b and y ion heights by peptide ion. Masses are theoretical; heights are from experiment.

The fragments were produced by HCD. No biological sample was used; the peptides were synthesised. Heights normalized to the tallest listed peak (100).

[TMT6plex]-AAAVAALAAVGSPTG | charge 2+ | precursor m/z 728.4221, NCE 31
177.087 : 6 = y2,
274.140 : 100 = y3,
301.207 : 3 = b1,
361.172 : 11 = y4,
372.244 : 3 = b2,
418.193 : 4 = y5,
443.282 : 5 = b3,
517.262 : 5 = y6,
542.350 : 13 = b4,
588.299 : 2 = y7,
613.387 : 22 = b5,
684.424 : 44 = b6,
797.508 : 31 = b7,
868.545 : 40 = b8,
939.582 : 41 = b9,
1038.651 : 19 = b10,
1095.672 : 11 = b11,
1182.704 : 9 = b12

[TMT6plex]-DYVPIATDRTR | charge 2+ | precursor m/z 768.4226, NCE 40
175.119 : 27 = y1,
276.167 : 23 = y2,
345.197 : 100 = b1,
432.268 : 25 = y3,
465.262 : 7 = y8++,
508.260 : 100 = b2,
514.796 : 1 = y9++,
596.328 : 3 = y10++,
607.329 : 64 = b3,
630.843 : 6 = b9++,
648.342 : 1 = y5,
681.367 : 5 = b10++,
704.382 : 33 = b4,
719.379 : 2 = y6,
817.466 : 13 = b5,
888.503 : 10 = b6,
929.516 : 8 = y8,
989.551 : 2 = b7,
1104.578 : 7 = b8,
1191.648 : 3 = y10,
1361.726 : 7 = b10

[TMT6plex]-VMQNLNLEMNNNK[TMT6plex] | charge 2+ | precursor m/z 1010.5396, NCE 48
329.239 : 100 = b1,
376.276 : 20 = y1,
460.279 : 45 = b2,
490.319 : 10 = y2,
588.338 : 31 = b3,
604.362 : 5 = y3,
702.381 : 27 = b4,
718.405 : 3 = y4,
815.465 : 7 = b5,
849.445 : 2 = y5,
929.508 : 8 = b6,
1042.592 : 1 = b7,
1171.634 : 1 = b8

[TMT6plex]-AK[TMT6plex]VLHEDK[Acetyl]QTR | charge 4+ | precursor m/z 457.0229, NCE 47
175.119 : 34 = y1,
276.167 : 13 = y2,
301.207 : 13 = b1,
329.736 : 79 = b2++,
379.270 : 100 = b3++,
404.225 : 18 = y3,
435.812 : 51 = b4++,
504.342 : 11 = b5++,
568.863 : 3 = b6++,
574.331 : 26 = y4,
626.377 : 3 = b7++,
658.465 : 7 = b2,
689.358 : 17 = y5,
757.534 : 3 = b3,
818.400 : 10 = y6,
955.459 : 5 = y7

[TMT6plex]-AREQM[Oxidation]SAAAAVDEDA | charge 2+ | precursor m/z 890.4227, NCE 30
205.082 : 11 = y2,
301.207 : 2 = b1,
334.124 : 4 = y3,
449.151 : 7 = y4,
457.308 : 3 = b2,
510.261 : 8 = b7++,
545.779 : 20 = b8++,
548.220 : 7 = y5,
581.298 : 47 = b9++,
586.351 : 4 = b3,
616.816 : 95 = b10++,
619.257 : 5 = y6,
666.351 : 44 = b11++,
690.294 : 3 = y7,
714.410 : 3 = b4,
723.864 : 100 = b12++,
761.331 : 1 = y8,
788.385 : 45 = b13++,
845.899 : 83 = b14++,
861.445 : 2 = b5,
1019.514 : 6 = b7,
1090.551 : 8 = b8,
1161.588 : 10 = b9,
1232.625 : 13 = b10,
1331.694 : 7 = b11,
1446.721 : 3 = b12

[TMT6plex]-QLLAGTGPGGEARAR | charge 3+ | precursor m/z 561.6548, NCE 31
175.119 : 50 = y1,
237.151 : 95 = y4++,
246.156 : 14 = y2,
301.672 : 3 = y5++,
330.183 : 5 = y6++,
358.229 : 47 = b1,
402.257 : 3 = y3,
407.220 : 100 = y8++,
435.731 : 74 = y9++,
471.313 : 55 = b2,
473.294 : 11 = y4,
486.254 : 22 = y10++,
514.765 : 32 = y11++,
550.284 : 44 = y12++,
584.397 : 67 = b3,
602.337 : 8 = y5,
606.826 : 43 = y13++,
655.434 : 50 = b4,
659.358 : 12 = y6,
663.368 : 80 = y14++,
712.456 : 57 = b5,
716.380 : 14 = y7,
719.404 : 41 = b13++,
754.923 : 42 = b14++,
813.503 : 46 = b6,
870.525 : 65 = b7,
971.502 : 5 = y10,
1028.523 : 8 = y11,
1099.560 : 4 = y12,
1210.663 : 27 = b11,
1212.644 : 6 = y13

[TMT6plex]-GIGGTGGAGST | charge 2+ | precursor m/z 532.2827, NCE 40
120.066 : 24 = y1,
207.098 : 12 = y2,
287.192 : 11 = b1,
400.276 : 21 = b2,
457.297 : 14 = b3,
514.319 : 23 = b4,
615.366 : 18 = b5,
672.388 : 24 = b6,
729.409 : 100 = b7,
800.446 : 29 = b8,
857.468 : 22 = b9

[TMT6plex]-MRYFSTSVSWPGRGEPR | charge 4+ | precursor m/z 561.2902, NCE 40
175.119 : 39 = y1,
259.160 : 10 = b2++,
272.172 : 100 = y2,
340.691 : 1 = b3++,
361.211 : 4 = b1,
384.709 : 4 = y7++,
414.225 : 2 = b4++,
457.741 : 2 = b5++,
458.236 : 8 = y4,
477.749 : 2 = y8++,
508.265 : 5 = b6++,
517.312 : 1 = b2,
521.265 : 7 = y9++,
551.781 : 21 = b7++,
570.799 : 3 = y10++,
595.642 : 1 = b13+++,
601.315 : 9 = b8++,
614.315 : 7 = y11++,
644.831 : 15 = b9++,
657.663 : 7 = b15+++,
664.839 : 4 = y12++,
708.355 : 11 = y13++,
737.871 : 2 = b10++,
768.411 : 2 = y7,
781.889 : 1 = y14++,
1015.523 : 1 = b6,
1102.555 : 3 = b7,
1288.656 : 1 = b9

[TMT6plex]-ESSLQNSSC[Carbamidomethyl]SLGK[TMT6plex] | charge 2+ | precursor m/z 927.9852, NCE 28
359.213 : 77 = b1,
376.276 : 46 = y1,
433.297 : 100 = y2,
446.245 : 36 = b2,
533.277 : 47 = b3,
546.381 : 29 = y3,
633.413 : 36 = y4,
646.361 : 59 = b4,
774.419 : 68 = b5,
793.444 : 28 = y5,
880.476 : 45 = y6,
888.462 : 50 = b6,
967.508 : 52 = y7,
975.494 : 27 = b7,
1062.526 : 14 = b8,
1081.551 : 52 = y8,
1209.609 : 40 = y9,
1222.557 : 13 = b9,
1309.589 : 12 = b10,
1322.694 : 17 = y10,
1409.726 : 13 = y11,
1422.673 : 16 = b11,
1479.695 : 13 = b12,
1496.758 : 23 = y12

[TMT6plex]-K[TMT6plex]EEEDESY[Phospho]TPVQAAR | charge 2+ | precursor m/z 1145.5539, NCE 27
175.119 : 34 = y1,
246.156 : 15 = y2,
317.193 : 17 = y3,
445.252 : 45 = y4,
587.428 : 23 = b1,
641.373 : 33 = y6,
716.471 : 18 = b2,
742.421 : 17 = y7,
845.513 : 22 = b3,
974.556 : 20 = b4,
1022.979 : 9 = b13++,
1072.482 : 27 = y9,
1089.583 : 100 = b5,
1201.525 : 54 = y10,
1218.625 : 14 = b6,
1316.552 : 14 = y11,
1574.637 : 11 = y13,
1649.735 : 11 = b9,
1703.680 : 10 = y14,
1845.856 : 10 = b11

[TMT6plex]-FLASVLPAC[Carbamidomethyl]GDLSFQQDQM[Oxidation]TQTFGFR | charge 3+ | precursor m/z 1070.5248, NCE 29
175.119 : 11 = y1,
322.187 : 4 = y2,
377.239 : 4 = b1,
379.209 : 23 = y3,
490.323 : 5 = b2,
526.277 : 12 = y4,
561.360 : 8 = b3,
627.325 : 19 = y5,
648.392 : 13 = b4,
747.460 : 36 = b5,
755.383 : 10 = y6,
856.431 : 12 = y7,
860.544 : 100 = b6,
1003.467 : 6 = y8,
1028.634 : 9 = b8,
1131.525 : 7 = y9,
1188.665 : 5 = b9,
1246.552 : 10 = y10,
1360.713 : 13 = b11,
1374.611 : 11 = y11,
1473.797 : 8 = b12,
1502.669 : 5 = y12,
1560.829 : 5 = b13,
1649.738 : 4 = y13,
1736.770 : 4 = y14

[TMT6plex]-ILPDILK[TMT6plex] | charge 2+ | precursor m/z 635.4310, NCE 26
343.254 : 55 = b1,
376.276 : 18 = y1,
456.338 : 100 = b2,
464.307 : 8 = y6++,
489.360 : 8 = y2,
602.444 : 53 = y3,
668.418 : 52 = b4,
717.471 : 4 = y4,
781.502 : 7 = b5,
814.524 : 92 = y5,
894.586 : 9 = b6,
927.608 : 41 = y6

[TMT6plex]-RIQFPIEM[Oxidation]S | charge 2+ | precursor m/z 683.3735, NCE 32
106.050 : 2 = y1,
253.085 : 9 = y2,
382.128 : 5 = y3,
386.271 : 5 = b1,
387.745 : 6 = b4++,
436.271 : 23 = b5++,
492.813 : 23 = b6++,
499.355 : 2 = b2,
557.335 : 100 = b7++,
592.265 : 13 = y5,
627.414 : 11 = b3,
630.852 : 31 = b8++,
739.333 : 4 = y6,
774.482 : 20 = b4,
871.535 : 1 = b5,
984.619 : 20 = b6,
1113.662 : 23 = b7

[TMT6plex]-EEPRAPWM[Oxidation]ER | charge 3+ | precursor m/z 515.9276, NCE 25
175.119 : 5 = y1,
359.213 : 3 = b1,
367.668 : 2 = y5++,
371.208 : 4 = b4++,
406.727 : 1 = b5++,
488.255 : 57 = b2,
529.764 : 100 = y8++,
594.285 : 1 = y9++,
621.811 : 2 = b8++,
686.332 : 6 = b9++,
734.329 : 2 = y5,
805.366 : 2 = y6